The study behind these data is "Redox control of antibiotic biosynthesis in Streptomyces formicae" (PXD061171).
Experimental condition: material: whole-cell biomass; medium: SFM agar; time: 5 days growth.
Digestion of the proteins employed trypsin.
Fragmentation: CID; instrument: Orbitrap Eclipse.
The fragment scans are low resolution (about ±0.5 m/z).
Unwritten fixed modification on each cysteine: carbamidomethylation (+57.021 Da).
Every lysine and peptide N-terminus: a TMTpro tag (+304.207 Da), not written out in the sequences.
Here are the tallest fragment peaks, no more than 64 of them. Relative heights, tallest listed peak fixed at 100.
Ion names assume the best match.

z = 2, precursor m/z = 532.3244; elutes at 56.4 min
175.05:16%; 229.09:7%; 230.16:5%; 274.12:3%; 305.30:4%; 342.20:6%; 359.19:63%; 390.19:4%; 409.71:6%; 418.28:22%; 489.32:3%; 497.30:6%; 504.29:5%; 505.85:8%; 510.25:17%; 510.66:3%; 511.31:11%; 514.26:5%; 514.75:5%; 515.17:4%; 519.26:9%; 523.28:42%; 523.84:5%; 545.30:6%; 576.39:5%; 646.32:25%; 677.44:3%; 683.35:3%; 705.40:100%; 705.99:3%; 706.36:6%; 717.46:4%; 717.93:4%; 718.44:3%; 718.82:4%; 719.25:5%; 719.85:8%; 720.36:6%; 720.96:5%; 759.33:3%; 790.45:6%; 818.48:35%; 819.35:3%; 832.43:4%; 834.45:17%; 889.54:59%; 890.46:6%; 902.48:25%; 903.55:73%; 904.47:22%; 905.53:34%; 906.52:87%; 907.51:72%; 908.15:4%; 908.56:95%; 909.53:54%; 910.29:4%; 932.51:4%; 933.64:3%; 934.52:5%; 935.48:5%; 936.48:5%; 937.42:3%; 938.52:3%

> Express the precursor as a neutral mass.
Multiplying (m/z − 1.00728) by 2 gives a neutral mass of 1062.634 Da.

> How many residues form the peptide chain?
7 amino acid residues.

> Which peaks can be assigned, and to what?
- 175.05: y1
- 359.19: y3
- 545.30: y5
- 646.32: y6
- 418.28: b1
- 519.26: b2
- 576.39: b3
- 705.40: b4
- 818.48: b5
- 889.54: b6
- 229.09: y2-NH3
- 342.20: y3-NH3
- 390.19: a1
- 677.44: a4
- 790.45: a5
- 523.28: parent-H2O++
- 819.35: b5 M+1
- 890.46: b6 M+1

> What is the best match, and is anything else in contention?
- LTGELAR (0.98)

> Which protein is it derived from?
histidine kinase (J4032_08905, A0ABY3WGE5), residues 80 to 86; number of other genes with the same peptide: 2.

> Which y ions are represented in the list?
y1, y3, y5 and y6.

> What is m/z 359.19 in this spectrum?
That peak, m/z 359.19, is y3: the last 3 residues (LAR), charge 1+.